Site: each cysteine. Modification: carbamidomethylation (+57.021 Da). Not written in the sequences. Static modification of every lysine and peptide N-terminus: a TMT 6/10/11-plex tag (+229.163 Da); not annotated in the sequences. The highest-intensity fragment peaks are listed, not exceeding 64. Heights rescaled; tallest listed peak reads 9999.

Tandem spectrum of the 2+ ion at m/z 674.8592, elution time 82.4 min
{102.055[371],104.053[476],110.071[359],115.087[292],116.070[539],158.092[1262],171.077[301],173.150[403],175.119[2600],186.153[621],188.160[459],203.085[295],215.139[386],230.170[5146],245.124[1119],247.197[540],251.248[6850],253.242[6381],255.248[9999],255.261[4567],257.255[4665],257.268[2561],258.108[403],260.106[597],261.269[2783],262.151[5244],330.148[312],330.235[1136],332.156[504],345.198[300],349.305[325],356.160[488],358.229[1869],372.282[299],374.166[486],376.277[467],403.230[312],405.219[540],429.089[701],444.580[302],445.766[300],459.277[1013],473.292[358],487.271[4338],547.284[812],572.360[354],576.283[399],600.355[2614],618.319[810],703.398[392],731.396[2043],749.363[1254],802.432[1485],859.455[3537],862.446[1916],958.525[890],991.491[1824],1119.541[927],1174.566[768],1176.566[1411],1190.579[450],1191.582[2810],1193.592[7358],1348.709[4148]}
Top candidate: QEIMAGVESR
Match probability: 99%
Molecular formula: C53[13C]4H98N15[15N]O19S; Monoisotopic mass: 1347.7019 Da; Precursor error: +1.4 ppm; Share of listed intensity explained: 44%; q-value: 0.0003; Protein: Alcohol dehydrogenase 1-like (A0A3Q2GMK4); Order not fixed by the main ion series: none
Assigned peaks:
{102.055[371] <imm E>,104.053[476] <imm M>,110.071[359] <unknown>,115.087[292] <unknown>,116.070[539] <unknown>,158.092[1262] <y1-NH3>,171.077[301] <unknown>,173.150[403] <unknown>,175.119[2600] <y1>,186.153[621] <unknown>,188.160[459] <unknown>,203.085[295] <unknown>,215.139[386] <unknown>,230.170[5146] <cleaved tag>,245.124[1119] <y2-NH3>,247.197[540] <unknown>,251.248[6850] <unknown>,253.242[6381] <unknown>,255.248[9999] <unknown>,255.261[4567] <unknown>,257.255[4665] <unknown>,257.268[2561] <unknown>,258.108[403] <unknown>,260.106[597] <internal-MAG>,261.269[2783] <unknown>,262.151[5244] <y2>,330.148[312] <unknown>,330.235[1136] <a1>,332.156[504] <unknown>,345.198[300] <unknown>,349.305[325] <unknown>,356.160[488] <unknown>,358.229[1869] <b1>,372.282[299] <unknown>,374.166[486] <y3-NH3>,376.277[467] <unknown>,403.230[312] <unknown>,405.219[540] <unknown>,429.089[701] <unknown>,444.580[302] <unknown>,445.766[300] <unknown>,459.277[1013] <a2>,473.292[358] <unknown>,487.271[4338] <b2>,547.284[812] <y5>,572.360[354] <a3>,576.283[399] <unknown>,600.355[2614] <b3>,618.319[810] <y6>,703.398[392] <a4>,731.396[2043] <b4>,749.363[1254] <y7>,802.432[1485] <b5>,859.455[3537] <b6>,862.446[1916] <y8>,958.525[890] <b7>,991.491[1824] <y9>,1119.541[927] <unknown>,1174.566[768] <unknown>,1176.566[1411] <unknown>,1190.579[450] <unknown>,1191.582[2810] <unknown>,1193.592[7358] <unknown>,1348.709[4148] <parent>}

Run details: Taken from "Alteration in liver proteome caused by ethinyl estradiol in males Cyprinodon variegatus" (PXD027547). Taxon: Cyprinodon variegatus. Sample conditions: run type: fraction series; material: liver; sex: male; TMT mix: 5 ethinyl estradiol 100 ng/L pools and 5 solvent control (DMSO) pools; time: 7 days exposure. The digest was prepared with trypsin. MS used: LTQ Orbitrap Elite.